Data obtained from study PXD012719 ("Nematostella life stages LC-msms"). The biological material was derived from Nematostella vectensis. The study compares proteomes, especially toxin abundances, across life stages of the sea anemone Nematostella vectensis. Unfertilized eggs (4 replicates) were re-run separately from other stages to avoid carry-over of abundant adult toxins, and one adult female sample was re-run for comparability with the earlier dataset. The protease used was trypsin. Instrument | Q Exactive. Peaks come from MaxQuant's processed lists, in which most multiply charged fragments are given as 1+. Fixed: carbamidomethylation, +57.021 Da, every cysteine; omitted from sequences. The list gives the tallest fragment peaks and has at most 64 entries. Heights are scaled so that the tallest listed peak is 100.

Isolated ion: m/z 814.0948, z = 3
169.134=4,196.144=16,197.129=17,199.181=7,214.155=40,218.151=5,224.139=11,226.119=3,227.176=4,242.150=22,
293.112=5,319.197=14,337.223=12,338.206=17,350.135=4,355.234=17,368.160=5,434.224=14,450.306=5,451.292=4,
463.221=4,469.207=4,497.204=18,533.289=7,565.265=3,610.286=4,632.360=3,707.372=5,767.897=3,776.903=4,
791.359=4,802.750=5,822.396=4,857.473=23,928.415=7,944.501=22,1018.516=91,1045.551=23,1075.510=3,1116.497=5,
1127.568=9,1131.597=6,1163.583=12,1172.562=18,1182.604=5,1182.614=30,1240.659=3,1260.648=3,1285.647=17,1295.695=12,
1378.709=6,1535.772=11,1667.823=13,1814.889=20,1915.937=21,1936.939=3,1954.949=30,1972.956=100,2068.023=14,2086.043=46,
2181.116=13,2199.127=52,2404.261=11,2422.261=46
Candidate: QILLGTFDQEIHTSPQVVDTAK - 99%
Chemical formula: C108H174N28O36; Mass error: -0.8 ppm; Explained intensity: 66%; Bond coverage: 17 of 21; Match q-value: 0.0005; Protein match: Peptidase M3A/M3B catalytic domain-containing protein (NEMVEDRAFT_v1g178888, A7RJZ8); Residues: 540-561; Observed mass: 2439.263 Da; Order not fixed by the main ion series: Q1-I2, Q9-E10, P15-Q16, A21-K22
Annotated peaks: 199.181 [int. IL-CO], 214.155 [a2], 218.151 [y2], 224.139 [b2-H2O], 226.119 [int. PQ], 227.176 [int. IL], 242.150 [b2], 319.197 [y3], 337.223 [b3-H2O], 338.206 [b3-NH3], 355.234 [b3], 434.224 [y4], 450.306 [b4-H2O], 451.292 [b4-NH3], 533.289 [y5], 632.360 [y6], 767.897 [y14-H2O++], 776.903 [y14++], 857.473 [y8], 944.501 [y9], 1045.551 [y10], 1127.568 [b10-H2O], 1182.614 [y11], 1240.659 [b11-H2O], 1295.695 [y12], 1378.709 [b12-NH3], 1535.772 [y14-NH3], 1667.823 [y15], 1814.889 [y16], 1915.937 [y17], 1954.949 [y18-H2O], 1972.956 [y18], 2068.023 [y19-H2O], 2086.043 [y19], 2181.116 [y20-H2O], 2199.127 [y20]